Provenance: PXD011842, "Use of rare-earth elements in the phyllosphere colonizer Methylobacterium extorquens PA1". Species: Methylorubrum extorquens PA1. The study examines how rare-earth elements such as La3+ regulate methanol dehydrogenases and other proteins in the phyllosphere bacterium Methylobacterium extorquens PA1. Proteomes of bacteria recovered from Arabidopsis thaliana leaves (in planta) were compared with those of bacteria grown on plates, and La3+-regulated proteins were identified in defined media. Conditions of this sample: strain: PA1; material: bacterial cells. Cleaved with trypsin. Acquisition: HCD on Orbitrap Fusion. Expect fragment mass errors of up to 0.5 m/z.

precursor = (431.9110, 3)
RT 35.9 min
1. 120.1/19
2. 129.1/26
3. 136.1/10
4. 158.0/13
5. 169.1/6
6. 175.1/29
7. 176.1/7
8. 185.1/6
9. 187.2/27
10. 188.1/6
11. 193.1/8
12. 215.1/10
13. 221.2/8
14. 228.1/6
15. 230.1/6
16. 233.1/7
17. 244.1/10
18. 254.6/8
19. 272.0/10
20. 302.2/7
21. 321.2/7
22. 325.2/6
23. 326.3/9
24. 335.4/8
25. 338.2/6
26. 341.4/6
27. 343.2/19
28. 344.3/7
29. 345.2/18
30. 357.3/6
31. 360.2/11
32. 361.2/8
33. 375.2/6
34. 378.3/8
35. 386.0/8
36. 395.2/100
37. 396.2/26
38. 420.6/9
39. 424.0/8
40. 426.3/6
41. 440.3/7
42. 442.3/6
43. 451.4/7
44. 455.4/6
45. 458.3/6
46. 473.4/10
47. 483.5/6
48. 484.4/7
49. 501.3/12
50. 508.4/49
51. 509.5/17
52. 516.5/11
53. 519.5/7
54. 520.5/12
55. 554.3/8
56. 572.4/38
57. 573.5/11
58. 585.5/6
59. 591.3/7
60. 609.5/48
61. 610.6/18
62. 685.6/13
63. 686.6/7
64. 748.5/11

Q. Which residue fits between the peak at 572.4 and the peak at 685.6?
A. Measured gap 113.2 versus residue mass 113.1: a match to leucine or isoleucine (L/I).

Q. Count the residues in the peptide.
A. It contains 12 residues.

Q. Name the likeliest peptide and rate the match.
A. VKDTGAITIGYR
Estimated probability: 99%
Runners-up: nothing close

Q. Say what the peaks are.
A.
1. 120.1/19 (unassigned)
2. 129.1/26 (unassigned)
3. 136.1/10 (immonium Y)
4. 158.0/13 (unassigned)
5. 169.1/6 (unassigned)
6. 175.1/29 (y1)
7. 176.1/7 (unassigned)
8. 185.1/6 (unassigned)
9. 187.2/27 (unassigned)
10. 188.1/6 (unassigned)
11. 193.1/8 (unassigned)
12. 215.1/10 (unassigned)
13. 221.2/8 (unassigned)
14. 228.1/6 (b2)
15. 230.1/6 (unassigned)
16. 233.1/7 (unassigned)
17. 244.1/10 (unassigned)
18. 254.6/8 (unassigned)
19. 272.0/10 (unassigned)
20. 302.2/7 (unassigned)
21. 321.2/7 (y2-NH3)
22. 325.2/6 (b3-H2O)
23. 326.3/9 (b3-NH3)
24. 335.4/8 (unassigned)
25. 338.2/6 (y2)
26. 341.4/6 (unassigned)
27. 343.2/19 (b3 or b7²⁺)
28. 344.3/7 (unassigned)
29. 345.2/18 (unassigned)
30. 357.3/6 (unassigned)
31. 360.2/11 (unassigned)
32. 361.2/8 (unassigned)
33. 375.2/6 (unassigned)
34. 378.3/8 (y3-NH3)
35. 386.0/8 (unassigned)
36. 395.2/100 (y3)
37. 396.2/26 (y3 iso1)
38. 420.6/9 (unassigned)
39. 424.0/8 (unassigned)
40. 426.3/6 (unassigned)
41. 440.3/7 (unassigned)
42. 442.3/6 (unassigned)
43. 451.4/7 (unassigned)
44. 455.4/6 (unassigned)
45. 458.3/6 (unassigned)
46. 473.4/10 (unassigned)
47. 483.5/6 (unassigned)
48. 484.4/7 (unassigned)
49. 501.3/12 (b5)
50. 508.4/49 (y4)
51. 509.5/17 (y4 iso1)
52. 516.5/11 (unassigned)
53. 519.5/7 (unassigned)
54. 520.5/12 (unassigned)
55. 554.3/8 (unassigned)
56. 572.4/38 (b6)
57. 573.5/11 (b6 iso1)
58. 585.5/6 (unassigned)
59. 591.3/7 (unassigned)
60. 609.5/48 (y5)
61. 610.6/18 (y5 iso1)
62. 685.6/13 (b7)
63. 686.6/7 (b7 iso1)
64. 748.5/11 (unassigned)

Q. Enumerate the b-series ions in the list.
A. b2, b5, b6 and b7.

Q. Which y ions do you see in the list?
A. y1, y2, y3, y4 and y5.

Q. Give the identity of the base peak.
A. For m/z 395.2, the assignment is y3: the last 3 residues (GYR), charge 1+.

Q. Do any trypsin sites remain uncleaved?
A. 1 in total, after K2.